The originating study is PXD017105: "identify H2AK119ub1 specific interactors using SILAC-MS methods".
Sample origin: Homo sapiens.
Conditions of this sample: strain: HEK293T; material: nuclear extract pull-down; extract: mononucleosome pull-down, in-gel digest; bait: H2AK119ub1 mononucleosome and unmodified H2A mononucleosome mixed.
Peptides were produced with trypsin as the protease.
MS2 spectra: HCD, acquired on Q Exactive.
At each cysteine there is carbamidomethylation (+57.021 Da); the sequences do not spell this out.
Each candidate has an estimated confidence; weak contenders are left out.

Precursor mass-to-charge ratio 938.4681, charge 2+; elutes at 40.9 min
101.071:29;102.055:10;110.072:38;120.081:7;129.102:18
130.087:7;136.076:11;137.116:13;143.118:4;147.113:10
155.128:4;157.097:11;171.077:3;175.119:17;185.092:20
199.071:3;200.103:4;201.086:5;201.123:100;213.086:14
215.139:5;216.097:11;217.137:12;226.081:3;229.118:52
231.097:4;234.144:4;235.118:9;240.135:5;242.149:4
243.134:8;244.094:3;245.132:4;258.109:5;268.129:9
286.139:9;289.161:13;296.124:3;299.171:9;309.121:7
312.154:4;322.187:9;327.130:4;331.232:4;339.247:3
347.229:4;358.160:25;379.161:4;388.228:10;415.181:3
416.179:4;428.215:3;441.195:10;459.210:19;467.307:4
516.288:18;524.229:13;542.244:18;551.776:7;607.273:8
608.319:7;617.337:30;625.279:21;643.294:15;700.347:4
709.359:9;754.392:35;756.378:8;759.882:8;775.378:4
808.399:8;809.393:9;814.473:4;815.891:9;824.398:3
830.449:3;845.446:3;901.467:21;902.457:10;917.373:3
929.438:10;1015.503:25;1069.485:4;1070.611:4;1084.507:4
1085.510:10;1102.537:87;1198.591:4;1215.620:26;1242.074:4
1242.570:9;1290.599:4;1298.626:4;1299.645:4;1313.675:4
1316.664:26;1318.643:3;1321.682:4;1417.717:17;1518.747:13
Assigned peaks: 101.071 = imm. Q, 102.055 = imm. E, 110.072 = imm. H, 120.081 = imm. F, 175.119 = y1, 201.123 = a2, 213.086 = int. ET-H2O, 215.139 = int. TI, 229.118 = b2, 231.097 = int. ET, 243.134 = int. IE, 289.161 = y2, 358.160 = b3, 388.228 = y3, 441.195 = b4-H2O, 459.210 = b4, 516.288 = y4, 542.244 = b5-H2O, 551.776 = y9^2+, 608.319 = y10^2+, 617.337 = y5, 643.294 = b6-H2O, 700.347 = y12-H2O^2+, 709.359 = y12^2+, 754.392 = y6, 756.378 = b7-H2O, 759.882 = y13^2+, 815.891 = y14-NH3^2+, 824.398 = y14^2+, 901.467 = y7, 1015.503 = y8, 1085.510 = y9-NH3, 1102.537 = y9, 1198.591 = y10-NH3, 1215.620 = y10, 1242.570 = b11-NH3, 1299.645 = y11-NH3, 1316.664 = y11, 1417.717 = y12, 1518.747 = y13
First choice: DIETTTISNFHTQVNR
P(correct): 90%
Not ruled out: -
PTMs: none
Chemical formula: C79H126N24O29
Theoretical neutral mass: 1874.9123 Da
Precursor error: +5.0 ppm
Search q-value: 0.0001
Organism: Homo sapiens
Observed mass: 1874.922 Da
Order taken from the database: D1-I2